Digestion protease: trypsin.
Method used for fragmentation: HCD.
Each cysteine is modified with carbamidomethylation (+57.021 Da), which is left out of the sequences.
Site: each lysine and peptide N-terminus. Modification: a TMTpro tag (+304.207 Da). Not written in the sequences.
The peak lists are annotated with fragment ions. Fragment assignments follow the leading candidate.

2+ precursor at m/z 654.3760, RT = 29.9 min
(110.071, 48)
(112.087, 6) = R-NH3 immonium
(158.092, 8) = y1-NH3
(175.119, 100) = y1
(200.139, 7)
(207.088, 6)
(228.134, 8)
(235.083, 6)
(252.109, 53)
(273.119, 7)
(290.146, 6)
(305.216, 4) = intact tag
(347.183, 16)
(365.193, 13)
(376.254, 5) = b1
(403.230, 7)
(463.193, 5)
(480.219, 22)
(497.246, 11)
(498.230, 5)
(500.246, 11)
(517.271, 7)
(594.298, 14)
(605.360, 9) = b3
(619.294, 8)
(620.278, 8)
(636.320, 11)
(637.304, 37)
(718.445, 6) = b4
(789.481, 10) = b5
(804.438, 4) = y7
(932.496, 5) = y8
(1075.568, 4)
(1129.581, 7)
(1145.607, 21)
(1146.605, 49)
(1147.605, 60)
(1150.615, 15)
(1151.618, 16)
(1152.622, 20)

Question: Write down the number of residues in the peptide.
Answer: A total of 9 residues.

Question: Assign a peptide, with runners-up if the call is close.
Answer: AQTLAMNVR - 99%

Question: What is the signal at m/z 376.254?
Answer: At m/z 376.254: b1, corresponding to the first residue (A), charge 1+.